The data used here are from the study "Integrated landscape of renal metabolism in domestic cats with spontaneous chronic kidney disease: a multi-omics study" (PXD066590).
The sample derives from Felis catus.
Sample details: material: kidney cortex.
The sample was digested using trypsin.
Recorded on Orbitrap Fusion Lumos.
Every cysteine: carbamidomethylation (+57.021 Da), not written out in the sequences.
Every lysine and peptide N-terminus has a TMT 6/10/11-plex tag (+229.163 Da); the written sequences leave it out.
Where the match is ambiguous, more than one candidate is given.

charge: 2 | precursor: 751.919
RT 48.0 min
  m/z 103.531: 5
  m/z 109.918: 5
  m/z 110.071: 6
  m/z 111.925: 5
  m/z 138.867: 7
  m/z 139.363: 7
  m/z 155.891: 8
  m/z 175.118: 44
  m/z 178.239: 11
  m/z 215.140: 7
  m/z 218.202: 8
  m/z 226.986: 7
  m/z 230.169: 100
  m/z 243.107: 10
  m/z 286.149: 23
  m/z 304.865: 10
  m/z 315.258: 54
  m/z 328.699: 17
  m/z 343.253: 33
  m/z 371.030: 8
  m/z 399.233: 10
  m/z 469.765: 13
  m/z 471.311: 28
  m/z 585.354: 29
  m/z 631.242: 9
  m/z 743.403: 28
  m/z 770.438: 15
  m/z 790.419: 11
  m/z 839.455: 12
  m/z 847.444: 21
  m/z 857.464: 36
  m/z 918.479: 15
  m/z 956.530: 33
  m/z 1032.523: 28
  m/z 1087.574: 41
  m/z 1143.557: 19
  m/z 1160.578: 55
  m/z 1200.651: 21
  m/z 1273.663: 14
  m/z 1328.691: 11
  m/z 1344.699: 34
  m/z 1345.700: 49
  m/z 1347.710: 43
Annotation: 175.118 (y1), 790.419 (y7), 847.444 (y8), 918.479 (y9), 1032.523 (y10), 1160.578 (y11), 343.253 (b1), 471.311 (b2), 585.354 (b3), 770.438 (b6), 857.464 (b7), 956.530 (b8), 1087.574 (b9), 1200.651 (b10), 286.149 (y2-NH3), 399.233 (y3-NH3), 1143.557 (y11-NH3), 839.455 (b7-H2O), 315.258 (a1), 743.403 (precursor-NH3++), 243.107 (int. QN), 230.169 (intact tag)
Best candidate: IQNAGGSVMIQR
Estimated probability: 99%
Mods: only the fixed ones
Theoretical neutral mass: 1501.8238 Da
Cleavages seen: 11 of 11
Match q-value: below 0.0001
Stretches of unproven order: none